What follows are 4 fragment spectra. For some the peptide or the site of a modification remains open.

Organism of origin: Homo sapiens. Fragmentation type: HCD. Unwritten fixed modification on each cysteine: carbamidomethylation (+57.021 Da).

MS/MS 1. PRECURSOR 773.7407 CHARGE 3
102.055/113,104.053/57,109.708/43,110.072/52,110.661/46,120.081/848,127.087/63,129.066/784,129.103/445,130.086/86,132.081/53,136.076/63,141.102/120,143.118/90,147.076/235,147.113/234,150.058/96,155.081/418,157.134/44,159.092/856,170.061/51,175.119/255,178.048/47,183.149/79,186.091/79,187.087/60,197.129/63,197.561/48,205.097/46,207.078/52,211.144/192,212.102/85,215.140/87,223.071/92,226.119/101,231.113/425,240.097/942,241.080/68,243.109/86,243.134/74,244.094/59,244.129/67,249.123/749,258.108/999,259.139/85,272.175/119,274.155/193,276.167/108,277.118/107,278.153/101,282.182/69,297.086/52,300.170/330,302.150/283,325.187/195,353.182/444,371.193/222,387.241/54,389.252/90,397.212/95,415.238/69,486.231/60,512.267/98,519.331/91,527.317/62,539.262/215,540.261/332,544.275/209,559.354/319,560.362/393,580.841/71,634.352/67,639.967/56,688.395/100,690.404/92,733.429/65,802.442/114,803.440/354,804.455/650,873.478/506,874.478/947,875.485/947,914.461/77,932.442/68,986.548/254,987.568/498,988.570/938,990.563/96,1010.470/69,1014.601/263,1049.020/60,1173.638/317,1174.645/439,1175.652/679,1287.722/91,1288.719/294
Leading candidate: VTAAYNREQ(+0.98)LWLANEGLITR (confidence 0.35) or VTAAYN(+0.98)REQLWLANEGLITR (confidence 0.35) or VTAAYNREQLWLAN(+0.98)EGLITR (confidence 0.20)
The peaks do not settle the modification site.
Species: Homo sapiens | Neutral mass: 2318.200 Da
Annotated peaks for the first candidate: 175.119 = y1 | 276.167 = y2 | 389.252 = y3 | 559.354 = y5 | 688.395 = y6 | 802.442 = y7 | 873.478 = y8 | 259.139 = y2-17 | 325.187 = b4-18 | 102.055 = Imm-E | 136.076 = Imm-Y | 159.092 = Imm-W

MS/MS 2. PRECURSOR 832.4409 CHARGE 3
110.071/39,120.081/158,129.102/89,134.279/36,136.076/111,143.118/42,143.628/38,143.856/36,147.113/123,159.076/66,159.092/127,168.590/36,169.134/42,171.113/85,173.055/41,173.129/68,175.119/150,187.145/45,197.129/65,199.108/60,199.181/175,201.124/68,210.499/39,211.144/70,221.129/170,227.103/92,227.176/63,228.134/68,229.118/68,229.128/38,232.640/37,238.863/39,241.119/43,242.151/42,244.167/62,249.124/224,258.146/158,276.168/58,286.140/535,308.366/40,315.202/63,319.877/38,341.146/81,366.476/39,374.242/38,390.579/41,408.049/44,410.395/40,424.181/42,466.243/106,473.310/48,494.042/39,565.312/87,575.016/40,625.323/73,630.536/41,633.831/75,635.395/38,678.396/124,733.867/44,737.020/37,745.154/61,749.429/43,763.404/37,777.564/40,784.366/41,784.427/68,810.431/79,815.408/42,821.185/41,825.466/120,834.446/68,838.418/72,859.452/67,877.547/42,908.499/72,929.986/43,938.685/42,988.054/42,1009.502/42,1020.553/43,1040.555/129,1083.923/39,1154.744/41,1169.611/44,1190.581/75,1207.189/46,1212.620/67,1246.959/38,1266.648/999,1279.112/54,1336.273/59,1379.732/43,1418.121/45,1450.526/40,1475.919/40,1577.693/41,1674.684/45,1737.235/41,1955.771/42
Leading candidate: (+42.01)-WWLFRDGLLPENTFIVGYAR (confidence 0.90)
Molecular formula: C121H171N29O29 | Species: Homo sapiens | Neutral mass: 2494.301 Da
Annotated peaks: 175.119 = y1 | 466.243 = y4 | 565.312 = y5 | 678.396 = y6 | 825.466 = y7 | 1040.555 = y9 | 1169.611 = y10 | 1266.648 = y11 | 633.831 = y11^2 | 1379.732 = y12 | 229.128 = y2-17 | 908.499 = y8-18 | 625.323 = y11-17^2 | 1212.620 = b9-17 | 286.140 = internal DGL | 341.146 = internal PEN | 120.081 = Imm-F | 136.076 = Imm-Y | 159.092 = Imm-W

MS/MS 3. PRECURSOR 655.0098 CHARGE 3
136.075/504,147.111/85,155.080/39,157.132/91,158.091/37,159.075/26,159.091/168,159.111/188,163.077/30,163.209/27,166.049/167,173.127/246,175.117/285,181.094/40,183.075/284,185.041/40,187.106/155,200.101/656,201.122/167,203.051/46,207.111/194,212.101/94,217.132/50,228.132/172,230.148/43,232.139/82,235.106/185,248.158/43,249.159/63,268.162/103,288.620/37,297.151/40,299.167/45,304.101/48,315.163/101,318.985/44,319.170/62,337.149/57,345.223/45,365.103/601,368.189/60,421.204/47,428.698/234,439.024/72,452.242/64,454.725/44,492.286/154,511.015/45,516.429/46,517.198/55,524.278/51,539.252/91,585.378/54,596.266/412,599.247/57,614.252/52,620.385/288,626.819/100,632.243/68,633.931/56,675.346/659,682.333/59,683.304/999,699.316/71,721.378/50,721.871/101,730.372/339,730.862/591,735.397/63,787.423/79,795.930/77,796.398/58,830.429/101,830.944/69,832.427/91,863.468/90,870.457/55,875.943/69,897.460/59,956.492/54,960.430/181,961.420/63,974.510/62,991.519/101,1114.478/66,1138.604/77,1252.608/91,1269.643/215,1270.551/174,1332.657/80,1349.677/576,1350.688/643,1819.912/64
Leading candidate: AQVSVQPNFQQDKFLGR with an M+1 precursor (confidence 0.90)
Molecular formula: C87H136N26O26 | Species: Homo sapiens | Neutral mass: 1962.008 Da (M+1 peak)
Annotated peaks: 175.117 = y1 | 232.139 = y2 | 345.223 = y3 | 492.286 = y4 | 620.385 = y5 | 735.397 = y6 | 863.468 = y7 | 991.519 = y8 | 1138.604 = y9 | 1252.608 = y10 | 626.819 = y10^2 | 1349.677 = y11 | 675.346 = y11^2 | 832.427 = y14^2 | 200.101 = b2 | 299.167 = b3 | 158.091 = y1-17 | 974.510 = y8-17 | 1332.657 = y11-17 | 730.372 = y12-18^2 | 730.862 = y12-17^2 | 183.075 = b2-17 | 368.189 = b4-18 | 297.151 = internal QVS-18 | 315.163 = internal QVS | 1350.688 = y11 M+1

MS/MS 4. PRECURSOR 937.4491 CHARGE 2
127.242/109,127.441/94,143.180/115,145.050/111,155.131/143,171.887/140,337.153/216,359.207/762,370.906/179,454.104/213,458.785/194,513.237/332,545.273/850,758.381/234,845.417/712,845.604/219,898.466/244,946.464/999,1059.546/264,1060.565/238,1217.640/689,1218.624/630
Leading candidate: (+42.01)-TENGVNGTLTSNVADSPR (confidence 0.90)
Molecular formula: C75H124N24O32 | Species: Homo sapiens | Neutral mass: 1872.884 Da
Annotated peaks: 359.207 = y3 | 545.273 = y5 | 758.381 = y7 | 845.417 = y8 | 946.464 = y9 | 1059.546 = y10 | 1217.640 = y12